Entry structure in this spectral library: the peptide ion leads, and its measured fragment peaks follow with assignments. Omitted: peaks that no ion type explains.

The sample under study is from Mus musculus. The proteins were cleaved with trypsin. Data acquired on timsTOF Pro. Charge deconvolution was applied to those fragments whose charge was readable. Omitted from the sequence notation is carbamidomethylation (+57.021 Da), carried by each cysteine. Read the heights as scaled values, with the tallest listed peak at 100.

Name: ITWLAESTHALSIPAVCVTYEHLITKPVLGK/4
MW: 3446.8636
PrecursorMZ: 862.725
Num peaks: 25
204.13 3 y2
383.20 7 b3-H2O
513.33 15 y5
514.30 5 b4
641.43 3 y6
646.84 4 b12-H2O^2
703.38 2 b13-H2O^2
742.48 7 y7
855.57 9 y8
968.65 6 y9
1234.75 4 y11
1292.66 6 b12-H2O
1397.84 5 y12
1498.87 5 y13
1597.93 6 y14
1757.96 12 y15
2025.12 100 y18
2138.19 3 y19
2225.22 22 y20
2409.36 2 y22
2917.58 3 b26-H2O
2934.58 38 y27
3047.66 34 y28
3233.75 82 y29
3334.80 46 y30
Confidence in the match: high

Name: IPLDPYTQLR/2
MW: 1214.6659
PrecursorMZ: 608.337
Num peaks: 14
211.14 2 b2
326.17 11 int(PLD)
389.22 3 y6^2
416.26 1 y3
439.25 5 b4
517.31 5 y4
603.31 2 int(PYTQL)
680.37 10 y5
759.41 1 y6-H2O
777.42 100 y6
875.42 1 y7-NH3
892.45 43 y7
1005.53 29 y8
1102.58 24 y9
Confidence in the match: high

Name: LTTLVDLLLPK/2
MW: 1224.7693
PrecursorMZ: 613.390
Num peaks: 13
244.17 100 y2
298.17 33 b3-H2O
328.19 11 int(LVD)
339.24 36 y3-H2O
415.26 22 int(TTLV)
441.27 56 int(LVDL)
455.28 11 int(DLLL)
698.44 77 y6
756.46 12 b7
797.51 72 y7
869.52 8 b8
910.60 30 y8
1011.64 15 y9
Confidence in the match: high